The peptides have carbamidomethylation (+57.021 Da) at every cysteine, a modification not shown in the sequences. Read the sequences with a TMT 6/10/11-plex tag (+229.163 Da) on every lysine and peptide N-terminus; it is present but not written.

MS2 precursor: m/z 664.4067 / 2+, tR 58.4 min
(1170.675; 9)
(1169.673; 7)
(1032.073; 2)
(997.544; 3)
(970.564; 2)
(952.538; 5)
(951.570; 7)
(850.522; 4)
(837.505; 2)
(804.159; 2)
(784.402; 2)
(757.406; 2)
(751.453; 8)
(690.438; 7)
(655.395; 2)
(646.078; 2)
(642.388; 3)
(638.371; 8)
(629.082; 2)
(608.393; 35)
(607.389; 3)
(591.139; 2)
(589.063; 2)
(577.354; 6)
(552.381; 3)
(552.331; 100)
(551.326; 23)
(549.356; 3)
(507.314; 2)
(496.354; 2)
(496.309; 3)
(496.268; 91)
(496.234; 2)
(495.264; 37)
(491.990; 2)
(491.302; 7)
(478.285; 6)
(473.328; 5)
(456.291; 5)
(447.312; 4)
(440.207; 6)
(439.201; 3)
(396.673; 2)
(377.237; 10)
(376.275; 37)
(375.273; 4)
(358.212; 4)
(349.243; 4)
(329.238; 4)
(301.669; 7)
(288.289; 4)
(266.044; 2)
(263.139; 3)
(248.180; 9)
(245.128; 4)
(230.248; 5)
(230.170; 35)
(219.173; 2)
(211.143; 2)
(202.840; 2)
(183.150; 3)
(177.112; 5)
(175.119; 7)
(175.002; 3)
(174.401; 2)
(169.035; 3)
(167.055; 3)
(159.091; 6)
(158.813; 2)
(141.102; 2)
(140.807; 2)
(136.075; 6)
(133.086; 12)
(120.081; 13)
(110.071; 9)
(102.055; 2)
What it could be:
* FTVLFDK (0.99)
Elemental formula: C59[13C]8H104N10[15N]2O15
Precursor mass error: +2.7 ppm
Explained intensity: 25%
Bonds covered: 6 of 6
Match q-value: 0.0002
Measured neutral mass: 1326.799 Da
Order taken from the database: none
Peaks accounted for: {"376.28": "y_1", "230.17": "tag ion", "120.08": "imm(F)", "377.24": "b_1", "751.45": "y_4", "638.37": "y_3", "690.44": "b_4", "491.30": "y_2", "951.57": "y_6", "577.35": "b_3", "478.29": "b_2", "952.54": "b_6", "850.52": "y_5", "349.24": "a_1", "549.36": "a_3", "837.51": "b_5", "655.40": "precursor-H2O^2"}

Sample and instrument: The sample material stems from Oceanidesulfovibrio marinus. Recorded for this sample: run type: fraction series; strain: CS1; material: cells. Digestion enzyme: trypsin. Tandem mass spectra were obtained on Q Exactive Plus by means of HCD fragmentation.